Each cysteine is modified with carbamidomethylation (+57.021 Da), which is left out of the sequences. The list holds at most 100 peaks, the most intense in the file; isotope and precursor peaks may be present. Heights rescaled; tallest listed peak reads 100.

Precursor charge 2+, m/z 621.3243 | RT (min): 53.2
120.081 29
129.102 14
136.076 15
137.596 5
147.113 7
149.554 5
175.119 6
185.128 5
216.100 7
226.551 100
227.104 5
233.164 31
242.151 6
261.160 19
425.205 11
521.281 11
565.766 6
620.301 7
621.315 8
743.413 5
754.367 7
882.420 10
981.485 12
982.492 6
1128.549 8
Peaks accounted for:
233.164: a2
120.081: F immonium
261.160: b2
136.076: Y immonium
129.102: y1-H2O
981.485: y8
425.205: y3
882.420: y7
1128.549: y9
147.113: y1
754.367: y6
982.492: y8 isotope
Leading candidate: LFVQESIYDK [confident]
Calculated monoisotopic mass: 1240.6340 Da; Precursor error: +0.1 ppm; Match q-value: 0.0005

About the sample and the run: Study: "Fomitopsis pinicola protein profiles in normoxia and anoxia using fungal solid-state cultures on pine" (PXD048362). The specimen is from Fomitopsis pinicola. Protease used: trypsin. Tandem mass spectra were obtained on Orbitrap Exploris 480.